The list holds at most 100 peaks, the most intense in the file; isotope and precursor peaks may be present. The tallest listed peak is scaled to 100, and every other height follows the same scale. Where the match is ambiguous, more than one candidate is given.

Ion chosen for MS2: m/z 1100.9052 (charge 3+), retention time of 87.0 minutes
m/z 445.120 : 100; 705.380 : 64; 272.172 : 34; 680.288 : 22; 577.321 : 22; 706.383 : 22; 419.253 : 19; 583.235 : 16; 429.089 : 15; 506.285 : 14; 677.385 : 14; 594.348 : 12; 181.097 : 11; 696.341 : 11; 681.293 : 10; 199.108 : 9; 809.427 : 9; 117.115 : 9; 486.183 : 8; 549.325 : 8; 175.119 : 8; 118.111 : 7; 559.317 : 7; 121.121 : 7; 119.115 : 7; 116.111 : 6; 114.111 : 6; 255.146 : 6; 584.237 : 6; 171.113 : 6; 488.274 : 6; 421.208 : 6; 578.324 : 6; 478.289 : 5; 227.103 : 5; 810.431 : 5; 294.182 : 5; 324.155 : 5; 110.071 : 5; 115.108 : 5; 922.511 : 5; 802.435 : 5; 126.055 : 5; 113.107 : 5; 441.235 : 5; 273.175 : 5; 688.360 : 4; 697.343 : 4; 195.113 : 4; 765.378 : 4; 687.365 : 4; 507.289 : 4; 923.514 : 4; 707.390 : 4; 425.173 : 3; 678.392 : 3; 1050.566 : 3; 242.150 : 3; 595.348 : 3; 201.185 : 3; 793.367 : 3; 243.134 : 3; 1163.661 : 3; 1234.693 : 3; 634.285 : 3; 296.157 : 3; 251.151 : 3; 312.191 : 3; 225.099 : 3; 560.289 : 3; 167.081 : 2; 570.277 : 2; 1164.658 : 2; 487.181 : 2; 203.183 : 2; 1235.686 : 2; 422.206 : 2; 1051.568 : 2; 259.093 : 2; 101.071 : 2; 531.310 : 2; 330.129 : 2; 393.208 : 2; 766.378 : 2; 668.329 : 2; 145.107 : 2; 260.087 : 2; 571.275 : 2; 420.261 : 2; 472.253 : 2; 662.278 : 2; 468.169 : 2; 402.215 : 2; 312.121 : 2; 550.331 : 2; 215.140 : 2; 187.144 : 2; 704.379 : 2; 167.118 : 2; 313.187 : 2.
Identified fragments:
175.119 y1
272.172 y2
472.253 y4
696.341 y6
809.427 y7
922.511 y8
1050.566 y9
1163.661 y10
1234.693 y11
419.253 b1
506.285 b2
577.321 b3
705.380 b4
802.435 b5
255.146 y2-NH3
488.274 b2-H2O
559.317 b3-H2O
560.289 b3-NH3
687.365 b4-H2O
688.360 b4-NH3
478.289 a2
549.325 a3
677.385 a4
167.118 int(PP-CO)
171.113 int(PT-CO)
181.097 int(PT-H2O)
187.144 int(TI-CO)
195.113 int(PP)
199.108 int(PT)
215.140 int(TI)
225.099 int(HS)
227.103 int(PE)
242.150 int(LQ)
243.134 int(IE)
251.151 int(IH)
259.093 int(EE)
260.087 int(SGD)
294.182 int(LPT-H2O)
312.121 int(EEA-H2O)
312.191 int(LPT)
313.187 int(ALQ)
324.155 int(PPE)
330.129 int(EEA)
421.208 int(PPPE)
425.173 int(HSAE)
441.235 int(PTIE)
486.183 int(PESGD)
570.277 int(PTIEE)
583.235 int(PPESGD)
101.071 immonium Q
110.071 immonium H
113.107 tag reporter
114.111 tag reporter
115.108 tag reporter
116.111 tag reporter
117.115 tag reporter
118.111 tag reporter
119.115 tag reporter
121.121 tag reporter
273.175 y2 isotope
420.261 b1 isotope
422.206 int(PPPE) isotope
487.181 int(PESGD) isotope
507.289 b2 isotope
550.331 a3 isotope
578.324 b3 isotope
584.237 int(PPESGD) isotope
678.392 a4 isotope
697.343 y6 isotope
706.383 b4 isotope
707.390 b4 2nd isotope
810.431 y7 isotope
923.514 y8 isotope
1051.568 y9 isotope
1164.658 y10 isotope
1235.686 y11 isotope
First choice: [+304.2054]-NSAQPPPESGDLPTIEEALQIIHSAEPR - 0.99
Mods: an iTRAQ 8-plex tag on the N-terminus | Elemental formula: C136[13C]7H230N39[15N]O49 | Monoisotopic mass: 3299.6941 Da | Explained intensity: 71% | Measured neutral mass: 3299.694 Da | Stretches of unproven order: P6-E17, H23-S24, A25-E26

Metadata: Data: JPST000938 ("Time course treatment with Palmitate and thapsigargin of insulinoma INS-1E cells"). Sample species: Rattus rattus. Enzyme used for proteolysis: trypsin. For these measurements the instrument was LTQ Orbitrap Velos and fragmentation was done by HCD.